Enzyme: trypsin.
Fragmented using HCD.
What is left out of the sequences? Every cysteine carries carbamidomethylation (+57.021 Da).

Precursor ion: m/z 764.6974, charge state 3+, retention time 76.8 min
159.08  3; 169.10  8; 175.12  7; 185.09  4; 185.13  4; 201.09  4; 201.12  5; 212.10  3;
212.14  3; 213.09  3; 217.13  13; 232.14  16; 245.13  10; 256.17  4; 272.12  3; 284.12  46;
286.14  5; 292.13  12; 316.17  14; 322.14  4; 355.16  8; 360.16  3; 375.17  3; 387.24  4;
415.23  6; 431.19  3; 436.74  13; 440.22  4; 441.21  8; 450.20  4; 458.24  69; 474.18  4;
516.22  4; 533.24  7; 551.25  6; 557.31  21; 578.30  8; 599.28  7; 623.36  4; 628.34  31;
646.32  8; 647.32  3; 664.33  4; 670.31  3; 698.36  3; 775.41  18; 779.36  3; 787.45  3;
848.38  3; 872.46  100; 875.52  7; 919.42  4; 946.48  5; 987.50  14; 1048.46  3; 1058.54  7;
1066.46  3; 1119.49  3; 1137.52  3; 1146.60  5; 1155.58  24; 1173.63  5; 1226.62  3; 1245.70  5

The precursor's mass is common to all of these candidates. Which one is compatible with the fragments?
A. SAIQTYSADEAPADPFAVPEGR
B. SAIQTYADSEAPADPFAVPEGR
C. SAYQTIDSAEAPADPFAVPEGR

(C)
b and y ion matches: 17 for A, 18 for B and 21 for C.

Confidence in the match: 0.99
Annotated peaks:
* 175.12 = y1
* 232.14 = y2
* 458.24 = y4
* 557.31 = y5
* 628.34 = y6
* 775.41 = y7
* 872.46 = y8
* 436.74 = y8^2
* 987.50 = y9
* 1058.54 = y10
* 1155.58 = y11
* 578.30 = y11^2
* 1226.62 = y12
* 159.08 = b2
* 322.14 = b3
* 450.20 = b4
* 551.25 = b5
* 664.33 = b6
* 779.36 = b7
* 1066.46 = b10
* 1137.52 = b11
* 441.21 = y4-NH3
* 533.24 = b5-H2O
* 646.32 = b6-H2O
* 848.38 = b8-H2O
* 919.42 = b9-H2O
* 1048.46 = b10-H2O
* 1119.49 = b11-H2O
* 169.10 = int. AP
* 185.09 = int. DP-CO
* 201.09 = int. AE
* 213.09 = int. DP
* 217.13 = int. PF-CO
* 245.13 = int. PF
* 272.12 = int. AEA
* 284.12 = int. PAD
* 292.13 = int. YQ
* 316.17 = int. PFA
* 355.16 = int. APAD
* 360.16 = int. DPF
* 415.23 = int. PFAV
* 431.19 = int. ADPF